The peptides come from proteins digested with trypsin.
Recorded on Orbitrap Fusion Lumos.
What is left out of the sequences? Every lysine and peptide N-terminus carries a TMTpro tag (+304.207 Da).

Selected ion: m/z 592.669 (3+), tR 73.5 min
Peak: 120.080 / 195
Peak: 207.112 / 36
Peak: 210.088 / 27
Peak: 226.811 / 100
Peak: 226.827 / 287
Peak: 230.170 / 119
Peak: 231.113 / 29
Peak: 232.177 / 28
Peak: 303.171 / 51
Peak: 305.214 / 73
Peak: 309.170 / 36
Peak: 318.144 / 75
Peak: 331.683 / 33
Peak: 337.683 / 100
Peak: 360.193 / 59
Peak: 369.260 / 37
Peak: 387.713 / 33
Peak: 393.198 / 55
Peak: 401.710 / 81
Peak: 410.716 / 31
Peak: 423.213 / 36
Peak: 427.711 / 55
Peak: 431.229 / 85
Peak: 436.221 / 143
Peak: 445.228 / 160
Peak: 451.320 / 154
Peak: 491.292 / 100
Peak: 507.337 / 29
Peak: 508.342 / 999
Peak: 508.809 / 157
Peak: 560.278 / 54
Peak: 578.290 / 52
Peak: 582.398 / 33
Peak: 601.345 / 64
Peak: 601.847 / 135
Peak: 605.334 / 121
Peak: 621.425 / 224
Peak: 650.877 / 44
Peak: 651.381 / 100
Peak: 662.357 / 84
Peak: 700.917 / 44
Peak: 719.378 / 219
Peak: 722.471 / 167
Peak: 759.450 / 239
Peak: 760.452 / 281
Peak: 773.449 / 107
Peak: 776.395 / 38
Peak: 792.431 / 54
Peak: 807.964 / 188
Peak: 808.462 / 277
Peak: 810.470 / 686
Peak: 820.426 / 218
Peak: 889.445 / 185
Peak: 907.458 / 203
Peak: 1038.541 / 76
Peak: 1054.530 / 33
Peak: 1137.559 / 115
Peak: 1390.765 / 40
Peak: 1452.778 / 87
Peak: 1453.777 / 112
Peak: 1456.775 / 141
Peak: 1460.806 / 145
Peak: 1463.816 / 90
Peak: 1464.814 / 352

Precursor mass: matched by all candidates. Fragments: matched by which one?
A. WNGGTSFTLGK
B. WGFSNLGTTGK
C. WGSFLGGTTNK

WNGGTSFTLGK, labeled A.

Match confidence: confident, 99%
Marked peaks: 120.080 (immonium F) | 305.214 (tag ion) | 451.320 (y_1+) | 491.292 (b_1+) | 508.342 (y_2+) | 605.334 (b_2+) | 621.425 (y_3+) | 662.357 (b_3+) | 719.378 (b_4+) | 722.471 (y_4+) | 792.431 (a_5+) | 820.426 (b_5+) | 889.445 (b_6-H2O+) | 907.458 (b_6+) | 1054.530 (b_7+) | 1137.559 (b_8-H2O+)